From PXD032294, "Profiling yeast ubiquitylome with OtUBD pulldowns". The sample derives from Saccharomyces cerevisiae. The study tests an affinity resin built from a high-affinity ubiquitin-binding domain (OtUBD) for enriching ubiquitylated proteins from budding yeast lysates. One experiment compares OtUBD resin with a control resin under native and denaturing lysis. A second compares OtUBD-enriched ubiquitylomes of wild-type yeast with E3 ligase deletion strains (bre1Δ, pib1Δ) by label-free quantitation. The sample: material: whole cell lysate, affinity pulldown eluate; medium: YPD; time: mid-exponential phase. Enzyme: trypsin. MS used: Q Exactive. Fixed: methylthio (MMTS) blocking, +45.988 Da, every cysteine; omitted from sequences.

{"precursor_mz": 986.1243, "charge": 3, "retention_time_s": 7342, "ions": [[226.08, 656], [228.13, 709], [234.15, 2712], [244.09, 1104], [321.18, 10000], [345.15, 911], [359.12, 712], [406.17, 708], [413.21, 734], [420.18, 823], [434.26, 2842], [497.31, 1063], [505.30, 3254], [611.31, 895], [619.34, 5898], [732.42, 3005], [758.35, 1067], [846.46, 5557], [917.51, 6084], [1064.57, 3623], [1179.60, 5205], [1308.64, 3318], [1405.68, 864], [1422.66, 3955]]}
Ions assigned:
- 234.15: y2
- 321.18: y3
- 434.26: y4
- 505.30: y5
- 619.34: y6
- 732.42: y7
- 846.46: y8
- 917.51: y9
- 1064.57: y10
- 1179.60: y11
- 1308.64: y12
- 1422.66: y13
- 420.18: b4
- 345.15: b3-H2O
- 758.35: b8-H2O
- 226.08: internal-NE-H2O
- 228.13: internal-NL
- 244.09: internal-NE
- 359.12: internal-NED
Leading candidate: FSQGPSATTNSNDNLNEDFANLNAISSK, probable
Molecular formula: C123H190N36O49
Mass error: +1.0 ppm
Bond coverage: 13 of 27
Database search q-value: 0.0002
Observed mass: 2955.351 Da